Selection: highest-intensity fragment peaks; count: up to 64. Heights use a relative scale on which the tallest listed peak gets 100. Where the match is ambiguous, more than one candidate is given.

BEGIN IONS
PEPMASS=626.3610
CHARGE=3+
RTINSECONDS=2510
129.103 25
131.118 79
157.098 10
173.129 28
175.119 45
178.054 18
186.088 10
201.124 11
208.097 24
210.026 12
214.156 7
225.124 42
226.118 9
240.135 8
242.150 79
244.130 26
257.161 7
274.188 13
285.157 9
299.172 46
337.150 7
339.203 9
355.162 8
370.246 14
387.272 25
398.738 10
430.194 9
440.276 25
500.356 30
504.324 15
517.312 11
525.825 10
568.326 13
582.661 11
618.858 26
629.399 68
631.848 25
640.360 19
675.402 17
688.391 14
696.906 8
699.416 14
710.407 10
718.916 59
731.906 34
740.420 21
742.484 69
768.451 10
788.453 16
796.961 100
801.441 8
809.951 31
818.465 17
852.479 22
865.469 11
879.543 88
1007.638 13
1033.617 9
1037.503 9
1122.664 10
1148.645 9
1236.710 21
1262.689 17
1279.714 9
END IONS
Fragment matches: nothing assigned
Proposed peptides: not identified
Observed mass: 1876.061 Da

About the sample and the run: The biological source of the sample is Candidatus Nitrospira inopinata. The proteins had been digested by trypsin. MS instrument: Q Exactive HF | fragmentation: HCD.